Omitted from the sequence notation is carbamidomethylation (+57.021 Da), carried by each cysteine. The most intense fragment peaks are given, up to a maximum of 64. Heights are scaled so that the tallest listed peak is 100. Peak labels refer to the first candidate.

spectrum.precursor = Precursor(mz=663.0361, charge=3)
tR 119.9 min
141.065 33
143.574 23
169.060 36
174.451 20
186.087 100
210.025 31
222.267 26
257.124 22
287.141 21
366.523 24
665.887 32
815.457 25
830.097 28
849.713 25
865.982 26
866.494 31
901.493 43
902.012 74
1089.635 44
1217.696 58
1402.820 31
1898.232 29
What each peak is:
1089.635: y9
1217.696: y10
665.887: y11++
815.457: y14++
865.982: y15++
901.493: y16++
186.087: b2
257.124: b3
169.060: b2-NH3
Peptide call: GQATDIAIQAEEIMKLKK
ID confidence: strong
Runners-up: nothing close
Modifications: none | Calculated monoisotopic mass: 1986.0820 Da | Intensity explained: 49% | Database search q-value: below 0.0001 | Stretches of unproven order: G1-Q2, D5-A7, A10-K18

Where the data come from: Organisms in this study: Homo sapiens and Mus musculus. The proteins underwent trypsin digestion. Acquisition was done on Q Exactive.